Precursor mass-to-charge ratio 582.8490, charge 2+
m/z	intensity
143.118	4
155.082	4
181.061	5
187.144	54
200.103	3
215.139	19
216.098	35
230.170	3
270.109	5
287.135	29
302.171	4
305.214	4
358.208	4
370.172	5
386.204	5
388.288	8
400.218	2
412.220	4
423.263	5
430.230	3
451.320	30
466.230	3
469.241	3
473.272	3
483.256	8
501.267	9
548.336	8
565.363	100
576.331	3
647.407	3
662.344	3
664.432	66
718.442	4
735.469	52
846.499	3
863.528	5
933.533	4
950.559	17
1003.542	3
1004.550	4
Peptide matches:
- TISQAVNK(tmtpro) (confidence 0.99)
PTMs: a TMTpro tag on K8
Calculated mass: 1163.6835 Da
Intensity explained: 89%
Cleavages seen: 6 of 7
Protein: Nck-associated protein 1 (Nckap1, P28660)
Position in protein: 636-643
Taxon: Mus musculus
Residues whose order the peaks leave open: T1-I2
Fragment assignments:
143.118	4	unknown
155.082	4	unknown
181.061	5	unknown
187.144	54	a2
200.103	3	internal QA
215.139	19	b2
216.098	35	internal SQ
230.170	3	unknown
270.109	5	unknown
287.135	29	internal SQA
302.171	4	b3
305.214	4	tag ion
358.208	4	unknown
370.172	5	unknown
386.204	5	internal SQAV
388.288	8	unknown
400.218	2	internal ISQA
412.220	4	b4-18
423.263	5	unknown
430.230	3	b4
451.320	30	y1
466.230	3	unknown
469.241	3	unknown
473.272	3	a5
483.256	8	b5-18
501.267	9	b5
548.336	8	y2-17
565.363	100	y2
576.331	3	unknown
647.407	3	y3-17
662.344	3	unknown
664.432	66	y3
718.442	4	y4-17
735.469	52	y4
846.499	3	y5-17
863.528	5	y5
933.533	4	y6-17
950.559	17	y6
1003.542	3	unknown
1004.550	4	unknown

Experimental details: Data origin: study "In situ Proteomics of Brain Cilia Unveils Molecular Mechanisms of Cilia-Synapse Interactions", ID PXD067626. The sample was taken from Mus musculus. Recorded for this sample: extract: streptavidin-enriched biotinylated proteins; fraction: fraction 6. Digestion of the proteins employed trypsin. Fragment ions were generated by HCD.